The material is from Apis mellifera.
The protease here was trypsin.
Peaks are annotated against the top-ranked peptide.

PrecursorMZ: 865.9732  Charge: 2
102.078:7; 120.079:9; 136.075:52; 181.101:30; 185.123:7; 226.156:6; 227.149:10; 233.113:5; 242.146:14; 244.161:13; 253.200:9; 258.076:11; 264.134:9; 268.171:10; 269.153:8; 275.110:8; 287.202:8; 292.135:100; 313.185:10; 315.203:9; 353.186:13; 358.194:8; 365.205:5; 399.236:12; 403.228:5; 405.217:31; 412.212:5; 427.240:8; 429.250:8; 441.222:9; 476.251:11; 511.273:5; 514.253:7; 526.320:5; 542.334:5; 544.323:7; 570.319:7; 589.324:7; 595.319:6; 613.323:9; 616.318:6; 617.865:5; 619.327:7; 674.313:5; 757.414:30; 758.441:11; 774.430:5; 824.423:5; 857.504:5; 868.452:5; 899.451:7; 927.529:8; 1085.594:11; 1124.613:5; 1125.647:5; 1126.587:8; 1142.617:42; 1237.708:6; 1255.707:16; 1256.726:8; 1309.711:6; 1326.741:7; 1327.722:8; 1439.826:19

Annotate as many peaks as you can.
136.075 -> immonium Y, 226.156 -> y2-H2O+, 242.146 -> internal-QL, 244.161 -> y2+, 264.134 -> a2+, 275.110 -> b2-NH3+, 292.135 -> b2+, 313.185 -> internal-QLA, 315.203 -> y3+, 405.217 -> b3+, 412.212 -> y4-NH3+, 429.250 -> y4+, 476.251 -> b4+, 542.334 -> y5+, 589.324 -> b5+, 757.414 -> y8+, 927.529 -> y10+, 1085.594 -> y12+, 1124.613 -> y13-H2O+, 1142.617 -> y13+, 1237.708 -> y14-H2O+, 1255.707 -> y14+, 1256.726 -> y14+ isotope, 1309.711 -> y15-NH3+, 1326.741 -> y15+, 1439.826 -> y16+

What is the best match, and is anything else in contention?
YQLALGGTAVGTGLNAPK
Chance of being right: 0.99

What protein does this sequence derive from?
fumarate hydratase (LOC724321, A0A7M7MPS0), residues 270 to 287.

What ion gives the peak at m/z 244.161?
The ion observed at m/z 244.161 is y2+. It represents the last 2 residues (PK), charge 1+.

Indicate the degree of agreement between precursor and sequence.
The calculated m/z equals 865.9754; accordingly, the error equals -2.6 ppm.

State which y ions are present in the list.
y2, y3, y4, y5, y8, y10, y12, y13, y14, y15 and y16.